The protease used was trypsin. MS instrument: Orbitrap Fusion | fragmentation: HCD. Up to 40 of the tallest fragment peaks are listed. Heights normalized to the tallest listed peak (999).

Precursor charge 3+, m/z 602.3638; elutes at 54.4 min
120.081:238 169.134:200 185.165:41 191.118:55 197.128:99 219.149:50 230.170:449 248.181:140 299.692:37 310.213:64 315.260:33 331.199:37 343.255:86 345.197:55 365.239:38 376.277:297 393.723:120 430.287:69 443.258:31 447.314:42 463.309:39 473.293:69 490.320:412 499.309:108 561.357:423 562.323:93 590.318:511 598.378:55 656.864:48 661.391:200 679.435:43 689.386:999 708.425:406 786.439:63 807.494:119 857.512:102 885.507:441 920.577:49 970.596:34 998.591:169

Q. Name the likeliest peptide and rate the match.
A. [TMT6plex]-LSC[Carbamidomethyl]VPVLVFANK[TMT6plex]
Posterior probability: 0.99

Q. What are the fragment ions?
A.
imm F	120.08
internal-VP-CO	169.13
internal-VP	197.13
cleaved tag	230.17
internal-PVL	310.21
a1	315.26
b1	343.26
y1	376.28
b2	430.29
y2-NH3	473.29
y2	490.32
y3	561.36
a3	562.32
b3	590.32
a4	661.39
b4	689.39
y4	708.43
b5	786.44
y5	807.49
a6	857.51
b6	885.51
y6	920.58
a7	970.60
b7	998.59